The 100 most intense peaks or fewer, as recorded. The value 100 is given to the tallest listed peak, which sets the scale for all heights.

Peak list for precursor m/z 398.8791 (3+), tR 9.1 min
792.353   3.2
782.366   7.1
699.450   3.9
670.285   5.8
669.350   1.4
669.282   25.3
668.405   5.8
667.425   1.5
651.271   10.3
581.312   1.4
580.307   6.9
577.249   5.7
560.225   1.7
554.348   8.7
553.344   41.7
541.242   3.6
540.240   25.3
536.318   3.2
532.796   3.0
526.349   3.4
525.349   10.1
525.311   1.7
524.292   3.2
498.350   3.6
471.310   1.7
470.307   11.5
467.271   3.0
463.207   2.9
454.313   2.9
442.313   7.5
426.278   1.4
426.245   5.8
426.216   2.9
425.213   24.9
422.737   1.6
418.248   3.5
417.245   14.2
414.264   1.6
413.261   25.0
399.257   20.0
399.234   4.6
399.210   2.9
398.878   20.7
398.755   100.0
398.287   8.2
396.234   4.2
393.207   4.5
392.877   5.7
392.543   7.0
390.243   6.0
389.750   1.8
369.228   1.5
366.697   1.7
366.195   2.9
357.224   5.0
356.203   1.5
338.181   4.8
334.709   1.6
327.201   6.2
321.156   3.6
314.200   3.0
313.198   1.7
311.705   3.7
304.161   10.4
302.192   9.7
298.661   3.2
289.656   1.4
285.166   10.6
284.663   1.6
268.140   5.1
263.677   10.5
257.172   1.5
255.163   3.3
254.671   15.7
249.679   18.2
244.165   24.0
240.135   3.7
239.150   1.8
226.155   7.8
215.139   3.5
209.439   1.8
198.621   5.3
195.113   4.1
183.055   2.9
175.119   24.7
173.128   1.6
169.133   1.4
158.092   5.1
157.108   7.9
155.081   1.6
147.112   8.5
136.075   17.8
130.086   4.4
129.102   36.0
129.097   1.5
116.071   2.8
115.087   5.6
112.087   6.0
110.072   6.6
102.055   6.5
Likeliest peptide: RQKLEDSYR
Confidence: 0.99
Monoisotopic mass: 1193.6153 Da
Precursor mass error: +0.2 ppm
Explained intensity: 37%
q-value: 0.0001
From protein: Spectrin alpha chain, non-erythrocytic 1 (SPTAN1, Q13813)
Neutral mass: 1193.615 Da
Order taken from the database: R1-Q2
Peaks accounted for:
669.282,y5
540.240,y4
413.261,b3
425.213,y3
175.119,y1
398.878,p(3+)
136.075,Imm-Y
254.671,b4-18(2+)
285.166,b2
263.677,b4(2+)
304.161,y7(3+)
651.271,y5-18
157.108,y1-18
782.366,y6
102.055,Imm-E
112.087,Imm-R-17
670.285,y5 iso1
198.621,b3-17(2+)
268.140,b2-17
158.092,y1-17
338.181,y2
396.234,b3-17
541.242,y4 iso1
321.156,y2-17
255.163,b4-17(2+)
426.216,y3 iso1
399.210,p(3+) iso1
414.264,b3 iso1
257.172,a2

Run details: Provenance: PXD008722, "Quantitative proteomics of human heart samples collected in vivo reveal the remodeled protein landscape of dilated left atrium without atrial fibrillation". The biological material was derived from Homo sapiens. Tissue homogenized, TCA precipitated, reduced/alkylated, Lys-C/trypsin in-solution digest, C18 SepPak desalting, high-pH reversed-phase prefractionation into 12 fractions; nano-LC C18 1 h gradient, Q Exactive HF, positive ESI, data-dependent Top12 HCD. Sample conditions: material: right atrium biopsy; clinical group: mitral valve regurgitation; fraction: 3. Proteolytic enzyme: trypsin. The method of fragmentation was HCD.